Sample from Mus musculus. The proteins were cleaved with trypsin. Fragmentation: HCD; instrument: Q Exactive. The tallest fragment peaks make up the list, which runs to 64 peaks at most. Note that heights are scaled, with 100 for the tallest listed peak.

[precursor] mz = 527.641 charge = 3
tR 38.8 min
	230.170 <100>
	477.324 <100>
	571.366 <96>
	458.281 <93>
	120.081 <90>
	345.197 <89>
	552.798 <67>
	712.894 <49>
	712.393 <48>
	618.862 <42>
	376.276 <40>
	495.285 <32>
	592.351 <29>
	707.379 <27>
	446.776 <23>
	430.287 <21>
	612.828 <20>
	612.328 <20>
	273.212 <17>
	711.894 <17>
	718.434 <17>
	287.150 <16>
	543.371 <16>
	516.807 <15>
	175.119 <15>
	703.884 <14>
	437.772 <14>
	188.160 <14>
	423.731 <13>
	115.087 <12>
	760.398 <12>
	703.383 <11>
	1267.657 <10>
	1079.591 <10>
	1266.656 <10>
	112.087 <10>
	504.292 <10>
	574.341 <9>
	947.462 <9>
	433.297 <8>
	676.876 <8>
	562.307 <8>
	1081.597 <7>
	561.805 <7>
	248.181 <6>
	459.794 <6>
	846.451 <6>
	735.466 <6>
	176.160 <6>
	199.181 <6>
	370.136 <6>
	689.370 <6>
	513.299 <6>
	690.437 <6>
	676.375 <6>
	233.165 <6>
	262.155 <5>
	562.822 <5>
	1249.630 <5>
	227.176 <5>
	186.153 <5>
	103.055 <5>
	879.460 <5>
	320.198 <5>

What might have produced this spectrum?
{"[+229.1629]-DLLFRDDTK[+229.1629]": "confident, 99%"}

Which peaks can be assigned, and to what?
y1 +K[+229.1629] at 376.276, y2 +T at 477.324, y3 +D at 592.351, y4 +D at 707.379, y8++ at 618.862, b1 +[+229.1629]-D at 345.197, b2 +L at 458.281, b3 +L at 571.366, b4 +F at 718.434, b5++ +R at 437.772, b6++ +D at 495.285, b7++ +D at 552.798, y3-H2O at 574.341, y4-H2O at 689.370, y5-NH3 at 846.451, y5-NH3++ at 423.731, a2 at 430.287, a3 at 543.371, a4 at 690.437, int. LL-CO at 199.181, int. LL at 227.176, immonium R-NH3 at 112.087, immonium F at 120.081, tag ion at 230.170

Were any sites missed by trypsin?
Yes; the enzyme missed 1, after R5.